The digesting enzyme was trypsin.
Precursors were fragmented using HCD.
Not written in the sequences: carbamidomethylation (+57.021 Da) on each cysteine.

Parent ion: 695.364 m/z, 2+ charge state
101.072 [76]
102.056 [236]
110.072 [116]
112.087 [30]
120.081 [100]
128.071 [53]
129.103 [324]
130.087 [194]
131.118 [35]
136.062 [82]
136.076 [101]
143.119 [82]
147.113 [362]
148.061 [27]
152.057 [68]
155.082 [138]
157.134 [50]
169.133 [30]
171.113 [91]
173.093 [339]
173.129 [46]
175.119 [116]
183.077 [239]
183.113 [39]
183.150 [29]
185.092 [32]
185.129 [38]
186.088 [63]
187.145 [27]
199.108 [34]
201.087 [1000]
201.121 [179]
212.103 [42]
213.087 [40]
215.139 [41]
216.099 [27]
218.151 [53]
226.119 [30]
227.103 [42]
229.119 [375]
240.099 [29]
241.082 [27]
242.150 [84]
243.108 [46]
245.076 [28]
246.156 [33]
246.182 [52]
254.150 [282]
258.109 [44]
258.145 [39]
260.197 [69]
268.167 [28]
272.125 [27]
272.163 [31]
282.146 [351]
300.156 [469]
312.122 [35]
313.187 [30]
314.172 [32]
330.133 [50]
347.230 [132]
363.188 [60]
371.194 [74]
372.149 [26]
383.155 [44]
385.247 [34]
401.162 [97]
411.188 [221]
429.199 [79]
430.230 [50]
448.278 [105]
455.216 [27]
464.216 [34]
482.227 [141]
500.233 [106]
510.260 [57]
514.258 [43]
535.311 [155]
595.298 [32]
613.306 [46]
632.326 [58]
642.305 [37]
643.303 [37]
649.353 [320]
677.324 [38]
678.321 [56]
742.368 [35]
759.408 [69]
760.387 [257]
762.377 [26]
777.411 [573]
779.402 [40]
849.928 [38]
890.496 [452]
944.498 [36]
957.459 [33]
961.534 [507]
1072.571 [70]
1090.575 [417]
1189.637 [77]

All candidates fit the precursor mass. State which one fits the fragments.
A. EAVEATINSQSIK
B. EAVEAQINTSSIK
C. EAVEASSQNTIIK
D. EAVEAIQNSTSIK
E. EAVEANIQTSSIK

D. Compare the matched b and y ions: 11 for A, 13 for B, 10 for C, 15 for D and 12 for E.

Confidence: 0.99
Ion assignments: 101.072 [immonium Q], 102.056 [a1], 129.103 [y1-H2O], 130.087 [y1-NH3], 143.119 [internal AV-CO], 147.113 [y1], 157.134 [internal AI-CO], 171.113 [internal AV], 173.093 [a2], 183.077 [b2-H2O], 185.129 [internal AI], 201.087 [b2], 229.119 [internal VE], 242.150 [internal IQ], 243.108 [internal QN], 260.197 [y2], 272.163 [a3], 282.146 [b3-H2O], 300.156 [b3], 313.187 [internal AIQ], 314.172 [internal EAI], 347.230 [y3], 371.194 [internal AVEA], 411.188 [b4-H2O], 429.199 [b4], 448.278 [y4], 482.227 [b5-H2O], 500.233 [b5], 535.311 [y5], 632.326 [y6-NH3], 649.353 [y6], 759.408 [y7-H2O], 760.387 [y7-NH3], 777.411 [y7], 890.496 [y8], 944.498 [y9-NH3], 961.534 [y9], 1072.571 [y10-H2O], 1090.575 [y10], 1189.637 [y11]